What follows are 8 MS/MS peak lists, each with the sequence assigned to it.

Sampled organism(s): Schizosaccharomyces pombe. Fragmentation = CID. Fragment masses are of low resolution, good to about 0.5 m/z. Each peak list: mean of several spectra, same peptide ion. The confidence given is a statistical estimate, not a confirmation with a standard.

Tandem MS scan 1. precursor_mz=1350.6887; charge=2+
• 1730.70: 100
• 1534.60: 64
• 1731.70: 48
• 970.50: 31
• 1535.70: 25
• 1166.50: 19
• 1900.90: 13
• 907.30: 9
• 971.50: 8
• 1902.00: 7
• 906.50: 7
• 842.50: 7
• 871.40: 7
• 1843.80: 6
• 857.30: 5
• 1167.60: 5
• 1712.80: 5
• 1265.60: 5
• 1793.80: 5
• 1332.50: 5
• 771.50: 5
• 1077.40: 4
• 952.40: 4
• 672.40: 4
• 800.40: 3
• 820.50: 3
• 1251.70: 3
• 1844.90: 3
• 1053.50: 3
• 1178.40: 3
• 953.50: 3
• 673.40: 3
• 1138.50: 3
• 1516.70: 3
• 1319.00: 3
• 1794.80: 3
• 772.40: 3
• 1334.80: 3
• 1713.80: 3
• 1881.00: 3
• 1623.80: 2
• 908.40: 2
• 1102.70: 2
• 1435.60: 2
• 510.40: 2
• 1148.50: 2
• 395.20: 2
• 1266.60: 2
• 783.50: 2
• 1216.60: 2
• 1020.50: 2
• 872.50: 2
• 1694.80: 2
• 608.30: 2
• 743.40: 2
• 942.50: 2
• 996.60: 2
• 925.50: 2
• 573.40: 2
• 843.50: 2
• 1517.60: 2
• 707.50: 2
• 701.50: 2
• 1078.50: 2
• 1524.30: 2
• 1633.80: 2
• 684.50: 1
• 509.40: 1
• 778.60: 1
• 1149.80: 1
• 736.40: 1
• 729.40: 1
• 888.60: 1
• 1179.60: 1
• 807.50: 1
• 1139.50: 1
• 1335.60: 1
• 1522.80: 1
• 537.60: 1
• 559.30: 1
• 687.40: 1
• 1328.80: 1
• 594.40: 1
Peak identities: 1730.70 y(16)+; 1534.60 y(14)+; 1731.70 y(16)+ isotope; 970.50 b(10)+; 1535.70 y(14)+ isotope; 1166.50 b(12)+; 1900.90 y(18)+; 907.30 y(7)+; 971.50 b(10)+ isotope; 1902.00 y(18)+ isotope; 1843.80 y(17)+; 857.30 b(9)+; 1167.60 b(12)+ isotope; 1712.80 y(16)-H2O+; 1265.60 y(11)+; 1793.80 b(19)+; 1077.40 y(9)+; 952.40 b(10)-H2O+; 800.40 b(8)+; 820.50 y(6)+; 1251.70 y(24)++; 1844.90 y(17)+ isotope; 1178.40 y(10)+; 1138.50 a(12)+; 1516.70 y(14)-H2O+; 1794.80 b(19)+ isotope; 1334.80 b(14)+; 1881.00 b(20)+; 1623.80 b(17)+; 908.40 y(7)+ isotope; 1435.60 b(15)+; 1148.50 b(12)-H2O+; 1266.60 y(11)+ isotope; 1078.50 y(9)+ isotope; 1179.60 y(10)+ isotope
Sequence: VVAQAAM(ox)LGIPVPATSTGLSFYDGYR
Est. probability: 99%

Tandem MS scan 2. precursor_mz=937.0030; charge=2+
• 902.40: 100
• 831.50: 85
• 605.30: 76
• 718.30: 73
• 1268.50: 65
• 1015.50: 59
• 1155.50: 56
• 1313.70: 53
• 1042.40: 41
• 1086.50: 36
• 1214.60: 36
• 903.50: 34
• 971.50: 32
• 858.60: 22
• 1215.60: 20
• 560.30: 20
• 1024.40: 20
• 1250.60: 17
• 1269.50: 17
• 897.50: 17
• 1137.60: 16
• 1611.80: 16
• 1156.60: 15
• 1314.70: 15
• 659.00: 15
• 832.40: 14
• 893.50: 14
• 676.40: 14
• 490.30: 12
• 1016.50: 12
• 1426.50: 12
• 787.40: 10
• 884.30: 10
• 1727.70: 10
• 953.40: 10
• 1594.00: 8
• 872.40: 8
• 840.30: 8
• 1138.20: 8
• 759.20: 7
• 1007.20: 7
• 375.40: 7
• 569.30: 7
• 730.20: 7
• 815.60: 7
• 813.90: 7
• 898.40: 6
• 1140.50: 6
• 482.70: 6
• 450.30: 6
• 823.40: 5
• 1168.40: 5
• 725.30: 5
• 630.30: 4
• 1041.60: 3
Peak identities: 902.40 y(8)+; 831.50 y(7)+; 605.30 y(5)+; 718.30 y(6)+; 1268.50 b(12)+; 1015.50 y(9)+; 1155.50 b(11)+; 1313.70 y(12)+; 1042.40 b(10)+; 1086.50 y(10)+; 1214.60 y(11)+; 903.50 y(8)+ isotope; 971.50 b(9)+; 858.60 b(8)+; 1215.60 y(11)+ isotope; 560.30 b(5)+; 1024.40 b(10)-H2O+; 1250.60 b(12)-H2O+; 1269.50 b(12)+ isotope; 1137.60 b(11)-H2O+; 1611.80 b(15)+; 1156.60 b(11)+ isotope; 1314.70 y(12)+ isotope; 659.00 b(6)+; 832.40 y(7)+ isotope; 490.30 y(4)+; 1016.50 y(9)+ isotope; 1426.50 y(13)+; 787.40 b(7)+; 884.30 y(8)-H2O+; 953.40 b(9)-H2O+; 840.30 b(8)-H2O+; 759.20 a(7)+; 375.40 y(3)+
Sequence: VDTMIVQAIALLDDLDK
Est. probability: 99%

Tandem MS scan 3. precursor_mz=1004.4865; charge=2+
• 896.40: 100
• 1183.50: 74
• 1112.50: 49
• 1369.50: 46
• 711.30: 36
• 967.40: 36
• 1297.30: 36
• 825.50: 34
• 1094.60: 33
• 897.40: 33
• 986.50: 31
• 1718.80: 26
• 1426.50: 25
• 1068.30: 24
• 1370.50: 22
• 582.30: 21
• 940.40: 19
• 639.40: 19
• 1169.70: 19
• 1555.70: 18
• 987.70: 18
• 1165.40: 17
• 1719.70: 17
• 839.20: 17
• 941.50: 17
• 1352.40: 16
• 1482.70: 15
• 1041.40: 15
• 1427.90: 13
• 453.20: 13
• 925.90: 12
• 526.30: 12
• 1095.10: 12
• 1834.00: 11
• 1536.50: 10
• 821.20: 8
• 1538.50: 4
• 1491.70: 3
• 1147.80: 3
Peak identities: 896.40 y(7)+; 1183.50 y(10)+; 1112.50 b(10)+; 1369.50 y(11)+; 711.30 y(5)+; 967.40 y(8)+; 825.50 b(7)+; 1094.60 b(10)-H2O+; 897.40 y(7)+ isotope; 1718.80 b(15)+; 1426.50 b(13)+; 1068.30 y(9)+; 1370.50 y(11)+ isotope; 582.30 y(4)+; 940.40 b(8)+; 639.40 b(6)+; 1169.70 b(11)+; 1555.70 b(14)+; 1165.40 y(10)-H2O+; 1719.70 b(15)+ isotope; 839.20 y(6)+; 1352.40 y(11)-NH3+; 1482.70 y(12)+; 1041.40 b(9)+; 453.20 y(3)+; 526.30 b(5)+; 1834.00 b(16)+; 1536.50 y(13)-NH3+; 821.20 y(6)-H2O+; 1538.50 b(14)-NH3+
Sequence: VIELALWDTAGQEEYDR
Est. probability: 99%

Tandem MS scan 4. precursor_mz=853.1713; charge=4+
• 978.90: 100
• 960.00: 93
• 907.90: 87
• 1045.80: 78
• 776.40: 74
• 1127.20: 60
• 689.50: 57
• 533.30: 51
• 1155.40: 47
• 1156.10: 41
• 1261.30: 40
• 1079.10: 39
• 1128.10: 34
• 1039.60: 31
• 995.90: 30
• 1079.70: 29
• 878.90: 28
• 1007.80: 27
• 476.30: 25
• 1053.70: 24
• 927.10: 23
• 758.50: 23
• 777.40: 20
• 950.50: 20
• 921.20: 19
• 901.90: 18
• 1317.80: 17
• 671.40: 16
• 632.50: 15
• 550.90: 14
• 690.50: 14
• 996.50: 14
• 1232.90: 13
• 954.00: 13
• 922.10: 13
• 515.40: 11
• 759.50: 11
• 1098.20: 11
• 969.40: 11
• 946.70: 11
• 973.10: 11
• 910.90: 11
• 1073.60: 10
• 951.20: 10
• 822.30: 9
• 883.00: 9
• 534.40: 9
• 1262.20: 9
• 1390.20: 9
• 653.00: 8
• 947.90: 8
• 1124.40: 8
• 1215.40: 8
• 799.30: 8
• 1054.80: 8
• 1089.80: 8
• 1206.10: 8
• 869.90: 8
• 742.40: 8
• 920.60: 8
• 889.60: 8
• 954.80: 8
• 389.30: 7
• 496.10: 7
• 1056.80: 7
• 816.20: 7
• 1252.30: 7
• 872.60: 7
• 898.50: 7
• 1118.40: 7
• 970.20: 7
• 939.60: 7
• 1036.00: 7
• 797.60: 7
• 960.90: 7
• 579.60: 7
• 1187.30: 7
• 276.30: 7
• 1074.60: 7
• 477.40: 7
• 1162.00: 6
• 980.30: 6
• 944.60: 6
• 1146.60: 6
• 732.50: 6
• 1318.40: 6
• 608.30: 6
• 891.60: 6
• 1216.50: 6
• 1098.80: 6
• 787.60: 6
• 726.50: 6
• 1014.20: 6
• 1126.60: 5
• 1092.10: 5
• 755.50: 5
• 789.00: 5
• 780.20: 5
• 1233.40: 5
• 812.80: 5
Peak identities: 978.90 b(28)+++; 960.00 b(27)+++; 907.90 b(25)+++; 1045.80 b(30)+++; 776.40 y(8)+; 1127.20 b(19)++; 689.50 y(7)+; 533.30 y(5)+; 1155.40 b(20)++; 1261.30 b(23)++; 995.90 b(17)++; 878.90 b(24)+++; 476.30 y(4)+; 1053.70 b(18)++; 927.10 b(26)+++; 777.40 y(8)+ isotope; 1317.80 b(24)++; 671.40 y(7)-H2O+; 632.50 y(6)+; 550.90 y(12)++; 690.50 y(7)+ isotope; 1232.90 b(22)++; 1098.20 y(22)++; 946.70 y(10)+; 822.30 b(22)+++; 883.00 b(15)++ or y(18)-H2O++; 534.40 y(5)+ isotope; 653.00 y(14)++; 1215.40 b(10)+; 889.60 y(9)+; 389.30 y(3)+; 939.60 b(16)++; 276.30 y(2)+; 477.40 y(4)+ isotope; 608.30 b(10)++; 1216.50 b(10)+ isotope
Sequence: VVHWEEAC(cam)GFPDVTHIIDFGPGGISGVGSLTR
Est. probability: 99%

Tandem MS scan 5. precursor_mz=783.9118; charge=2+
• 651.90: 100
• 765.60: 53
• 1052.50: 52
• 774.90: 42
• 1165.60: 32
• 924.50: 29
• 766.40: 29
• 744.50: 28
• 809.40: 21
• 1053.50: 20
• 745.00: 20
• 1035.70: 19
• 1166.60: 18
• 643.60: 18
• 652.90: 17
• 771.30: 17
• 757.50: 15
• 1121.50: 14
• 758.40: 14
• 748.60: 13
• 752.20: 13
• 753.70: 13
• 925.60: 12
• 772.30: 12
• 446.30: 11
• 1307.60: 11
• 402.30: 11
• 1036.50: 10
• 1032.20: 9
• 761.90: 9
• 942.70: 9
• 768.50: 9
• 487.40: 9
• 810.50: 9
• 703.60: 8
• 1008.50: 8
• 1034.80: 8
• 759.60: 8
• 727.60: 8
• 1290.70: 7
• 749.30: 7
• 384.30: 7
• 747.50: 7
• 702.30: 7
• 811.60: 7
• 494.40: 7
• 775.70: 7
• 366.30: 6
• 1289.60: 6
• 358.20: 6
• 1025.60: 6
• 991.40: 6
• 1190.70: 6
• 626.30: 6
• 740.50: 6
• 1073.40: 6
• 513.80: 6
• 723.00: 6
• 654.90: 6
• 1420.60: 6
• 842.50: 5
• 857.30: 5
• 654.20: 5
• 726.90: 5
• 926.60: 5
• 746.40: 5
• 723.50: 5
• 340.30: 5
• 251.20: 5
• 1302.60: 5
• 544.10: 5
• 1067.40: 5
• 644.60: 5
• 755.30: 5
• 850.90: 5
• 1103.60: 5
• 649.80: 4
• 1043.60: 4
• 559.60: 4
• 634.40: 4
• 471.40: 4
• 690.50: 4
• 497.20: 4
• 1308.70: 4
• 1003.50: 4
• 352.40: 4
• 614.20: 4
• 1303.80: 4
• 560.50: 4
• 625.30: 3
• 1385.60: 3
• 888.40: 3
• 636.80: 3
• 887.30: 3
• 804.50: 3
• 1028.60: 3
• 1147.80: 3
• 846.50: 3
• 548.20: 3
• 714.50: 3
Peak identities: 651.90 y(11)++; 1052.50 y(9)+; 774.90 parent-H2O++; 1165.60 y(10)+; 924.50 y(8)+; 809.40 y(7)+; 1053.50 y(9)+ isotope; 1166.60 y(10)+ isotope; 1121.50 b(9)+; 925.60 y(8)+ isotope; 446.30 y(4)+; 1307.60 b(11)+; 402.30 b(3)+; 810.50 y(7)+ isotope; 1008.50 b(8)+; 384.30 b(3)-H2O+; 1289.60 b(11)-H2O+; 991.40 b(8)-NH3+; 626.30 b(5)-NH3+; 1420.60 b(12)+; 1302.60 y(11)+; 1103.60 b(9)-H2O+; 497.20 b(4)-H2O+; 1308.70 b(11)+ isotope; 625.30 b(5)-H2O+
Sequence: YTHLQDSYISVIK
Est. probability: 99%

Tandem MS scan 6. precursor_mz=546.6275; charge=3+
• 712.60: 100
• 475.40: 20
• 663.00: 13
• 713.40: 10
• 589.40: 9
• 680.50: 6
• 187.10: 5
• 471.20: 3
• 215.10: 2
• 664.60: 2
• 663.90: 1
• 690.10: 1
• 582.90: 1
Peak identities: 712.60 y(13)++; 475.40 y(13)+++; 663.00 y(12)++; 589.40 b(6)+ or y(11)++; 187.10 a(2)+; 215.10 b(2)+
Sequence: TIVM(ox)GASFRNVGEIK
Est. probability: 90%

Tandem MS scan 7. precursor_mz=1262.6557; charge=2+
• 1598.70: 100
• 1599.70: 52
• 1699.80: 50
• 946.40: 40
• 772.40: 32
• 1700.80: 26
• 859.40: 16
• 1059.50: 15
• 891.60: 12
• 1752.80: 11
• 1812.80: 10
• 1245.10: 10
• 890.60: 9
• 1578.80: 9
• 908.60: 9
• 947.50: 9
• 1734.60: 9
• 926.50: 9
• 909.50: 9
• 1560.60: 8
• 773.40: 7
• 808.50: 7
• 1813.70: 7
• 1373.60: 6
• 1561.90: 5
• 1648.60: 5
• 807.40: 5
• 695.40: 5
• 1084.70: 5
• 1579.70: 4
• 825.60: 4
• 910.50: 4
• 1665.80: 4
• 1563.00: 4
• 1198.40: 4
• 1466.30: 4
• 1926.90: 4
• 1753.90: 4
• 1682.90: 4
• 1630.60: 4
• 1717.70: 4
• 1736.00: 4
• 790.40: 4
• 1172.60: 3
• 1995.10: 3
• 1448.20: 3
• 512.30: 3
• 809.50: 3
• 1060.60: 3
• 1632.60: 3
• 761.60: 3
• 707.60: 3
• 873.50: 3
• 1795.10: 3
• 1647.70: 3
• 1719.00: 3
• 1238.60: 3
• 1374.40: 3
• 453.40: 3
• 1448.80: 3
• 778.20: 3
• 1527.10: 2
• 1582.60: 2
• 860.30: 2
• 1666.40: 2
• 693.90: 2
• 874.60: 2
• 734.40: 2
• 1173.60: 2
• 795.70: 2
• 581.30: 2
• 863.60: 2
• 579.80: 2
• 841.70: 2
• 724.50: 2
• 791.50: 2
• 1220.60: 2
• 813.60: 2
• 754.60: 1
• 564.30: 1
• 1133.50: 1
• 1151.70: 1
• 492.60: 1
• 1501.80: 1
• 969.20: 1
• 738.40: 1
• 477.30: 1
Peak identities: 1598.70 y(14)+; 1599.70 y(14)+ isotope; 1699.80 y(15)+; 946.40 y(8)+; 772.40 y(6)+; 1700.80 y(15)+ isotope; 859.40 y(7)+; 1059.50 y(9)+; 1752.80 b(17)+; 1812.80 y(16)+; 1578.80 b(15)+; 908.60 b(9)-H2O+; 947.50 y(8)+ isotope; 926.50 b(9)+; 773.40 y(6)+ isotope; 808.50 b(8)-NH3+; 1813.70 y(16)+ isotope; 1373.60 y(12)+; 1561.90 b(15)-NH3+; 807.40 b(8)-H2O+; 695.40 b(7)-NH3+; 1084.70 y(19)++; 1579.70 b(15)+ isotope; 825.60 b(8)+; 1665.80 b(16)+; 1563.00 b(15)-NH3+ isotope; 1753.90 b(17)+ isotope; 1736.00 b(17)-NH3+; 1172.60 y(10)+; 1995.10 b(19)-H2O+; 512.30 y(4)+; 809.50 b(8)-NH3+ isotope; 1060.60 y(9)+ isotope; 1238.60 b(12)+; 1374.40 y(12)+ isotope; 1448.80 b(14)-NH3+; 860.30 y(7)+ isotope; 1173.60 y(10)+ isotope; 581.30 b(6)-H2O+; 1220.60 b(12)-H2O+; 1151.70 b(11)+
Sequence: TALANQLLTPQSNLISSPYSYSR
Est. probability: 99%

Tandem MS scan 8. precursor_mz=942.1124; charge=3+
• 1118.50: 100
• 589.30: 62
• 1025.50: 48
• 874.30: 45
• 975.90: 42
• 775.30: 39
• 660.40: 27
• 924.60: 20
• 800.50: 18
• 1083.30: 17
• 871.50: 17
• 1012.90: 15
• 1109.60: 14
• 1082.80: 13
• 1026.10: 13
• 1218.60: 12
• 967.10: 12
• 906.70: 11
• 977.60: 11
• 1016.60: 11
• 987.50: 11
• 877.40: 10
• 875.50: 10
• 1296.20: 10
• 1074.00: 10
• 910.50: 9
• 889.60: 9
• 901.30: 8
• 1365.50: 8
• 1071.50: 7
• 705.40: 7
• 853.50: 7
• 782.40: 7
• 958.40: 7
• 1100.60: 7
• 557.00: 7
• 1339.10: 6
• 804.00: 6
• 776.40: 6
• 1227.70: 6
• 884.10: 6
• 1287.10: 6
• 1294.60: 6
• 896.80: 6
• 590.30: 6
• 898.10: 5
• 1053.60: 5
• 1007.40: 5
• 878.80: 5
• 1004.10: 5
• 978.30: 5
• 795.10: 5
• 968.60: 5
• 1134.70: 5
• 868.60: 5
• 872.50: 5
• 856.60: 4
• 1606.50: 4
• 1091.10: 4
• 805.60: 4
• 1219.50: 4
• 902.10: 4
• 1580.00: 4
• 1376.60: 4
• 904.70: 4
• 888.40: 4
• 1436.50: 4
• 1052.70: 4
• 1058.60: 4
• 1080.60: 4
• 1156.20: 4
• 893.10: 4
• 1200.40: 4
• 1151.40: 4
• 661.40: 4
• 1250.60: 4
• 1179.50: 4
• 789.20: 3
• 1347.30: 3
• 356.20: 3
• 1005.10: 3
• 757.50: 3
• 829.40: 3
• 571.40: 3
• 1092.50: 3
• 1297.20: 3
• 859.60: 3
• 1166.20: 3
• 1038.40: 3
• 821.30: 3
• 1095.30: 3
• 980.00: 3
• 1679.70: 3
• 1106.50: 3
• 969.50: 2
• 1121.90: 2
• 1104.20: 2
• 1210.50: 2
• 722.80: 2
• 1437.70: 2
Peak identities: 1118.50 b(23)++; 589.30 y(5)+; 1025.50 b(21)++; 874.30 y(8)+; 975.90 b(20)++; 775.30 y(7)+ or y(14)++; 660.40 y(6)+; 800.50 b(9)+; 1083.30 b(22)++; 871.50 b(10)+; 1012.90 y(19)++; 1109.60 b(23)-H2O++; 1218.60 y(11)+ or b(13)+; 967.10 b(20)-H2O++; 977.60 y(18)++; 1016.60 b(21)-H2O++; 987.50 y(9)+; 877.40 y(16)++; 1296.20 b(26)++; 1074.00 b(22)-H2O++; 910.50 b(19)-H2O++; 1071.50 b(12)+; 853.50 b(10)-H2O+; 782.40 b(9)-H2O+; 958.40 b(11)+; 1227.70 y(24)++; 590.30 y(5)+ isotope; 1134.70 y(22)++; 872.50 b(10)+ isotope; 1091.10 y(21)++; 1376.60 b(15)+; 1058.60 y(10)+; 661.40 y(6)+ isotope
Sequence: TGLVDASGVASLM(ox)GTTEC(cam)AIVDAPEESK
Est. probability: 99%